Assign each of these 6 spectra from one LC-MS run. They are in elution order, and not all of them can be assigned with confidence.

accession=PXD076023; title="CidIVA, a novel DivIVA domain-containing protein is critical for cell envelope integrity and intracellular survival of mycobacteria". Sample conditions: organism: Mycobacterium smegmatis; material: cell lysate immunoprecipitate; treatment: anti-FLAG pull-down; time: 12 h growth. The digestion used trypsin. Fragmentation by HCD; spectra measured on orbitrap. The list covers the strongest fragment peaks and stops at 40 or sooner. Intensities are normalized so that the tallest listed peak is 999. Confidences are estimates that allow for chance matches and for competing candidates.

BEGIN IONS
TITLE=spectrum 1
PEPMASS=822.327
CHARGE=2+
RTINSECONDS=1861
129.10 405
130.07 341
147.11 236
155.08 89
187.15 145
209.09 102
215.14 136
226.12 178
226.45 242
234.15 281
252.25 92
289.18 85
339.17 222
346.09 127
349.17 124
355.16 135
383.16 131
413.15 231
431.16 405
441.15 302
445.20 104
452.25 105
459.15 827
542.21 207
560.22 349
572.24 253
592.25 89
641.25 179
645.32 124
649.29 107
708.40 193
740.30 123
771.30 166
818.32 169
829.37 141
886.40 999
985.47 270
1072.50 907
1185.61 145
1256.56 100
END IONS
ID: no reliable match

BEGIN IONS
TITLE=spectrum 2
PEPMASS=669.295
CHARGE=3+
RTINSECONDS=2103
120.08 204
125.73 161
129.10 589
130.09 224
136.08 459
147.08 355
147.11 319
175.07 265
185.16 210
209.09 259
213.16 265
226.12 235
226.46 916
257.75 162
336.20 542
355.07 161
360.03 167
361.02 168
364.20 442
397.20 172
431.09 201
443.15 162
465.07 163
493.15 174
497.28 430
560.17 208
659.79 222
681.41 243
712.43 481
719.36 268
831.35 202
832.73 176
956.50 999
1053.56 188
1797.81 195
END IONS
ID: unknown

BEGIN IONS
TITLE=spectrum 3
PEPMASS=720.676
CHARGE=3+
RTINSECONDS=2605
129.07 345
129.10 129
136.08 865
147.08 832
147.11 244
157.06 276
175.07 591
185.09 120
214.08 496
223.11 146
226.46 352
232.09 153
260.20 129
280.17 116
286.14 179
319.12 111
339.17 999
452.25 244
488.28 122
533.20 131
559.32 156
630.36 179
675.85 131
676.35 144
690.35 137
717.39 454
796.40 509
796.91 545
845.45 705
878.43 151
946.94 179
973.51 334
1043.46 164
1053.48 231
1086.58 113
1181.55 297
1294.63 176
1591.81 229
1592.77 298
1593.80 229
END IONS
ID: no reliable match

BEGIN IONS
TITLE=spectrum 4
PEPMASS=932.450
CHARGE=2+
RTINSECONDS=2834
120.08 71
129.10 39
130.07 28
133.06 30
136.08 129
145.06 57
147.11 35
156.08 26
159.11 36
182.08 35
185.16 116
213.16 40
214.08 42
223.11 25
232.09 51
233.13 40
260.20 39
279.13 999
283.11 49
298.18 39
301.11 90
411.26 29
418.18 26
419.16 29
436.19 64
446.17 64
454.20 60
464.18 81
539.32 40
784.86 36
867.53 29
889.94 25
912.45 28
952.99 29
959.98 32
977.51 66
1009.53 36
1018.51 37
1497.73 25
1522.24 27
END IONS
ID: no reliable match

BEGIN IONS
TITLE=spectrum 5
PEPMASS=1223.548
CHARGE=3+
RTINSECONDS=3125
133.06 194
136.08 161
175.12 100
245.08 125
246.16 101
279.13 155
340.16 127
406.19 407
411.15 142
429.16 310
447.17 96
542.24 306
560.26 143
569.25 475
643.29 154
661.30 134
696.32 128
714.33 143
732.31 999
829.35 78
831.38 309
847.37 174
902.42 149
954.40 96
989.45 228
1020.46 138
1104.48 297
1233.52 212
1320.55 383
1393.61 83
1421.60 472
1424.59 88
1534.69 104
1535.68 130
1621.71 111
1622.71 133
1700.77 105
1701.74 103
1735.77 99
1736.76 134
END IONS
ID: no reliable match

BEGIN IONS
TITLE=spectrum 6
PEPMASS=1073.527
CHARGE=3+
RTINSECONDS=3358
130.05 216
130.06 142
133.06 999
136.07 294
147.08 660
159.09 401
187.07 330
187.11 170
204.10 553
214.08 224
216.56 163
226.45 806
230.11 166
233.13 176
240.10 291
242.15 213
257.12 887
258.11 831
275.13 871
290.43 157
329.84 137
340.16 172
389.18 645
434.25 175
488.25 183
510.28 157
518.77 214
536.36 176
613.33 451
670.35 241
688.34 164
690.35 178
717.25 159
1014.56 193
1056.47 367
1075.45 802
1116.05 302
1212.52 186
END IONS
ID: not identified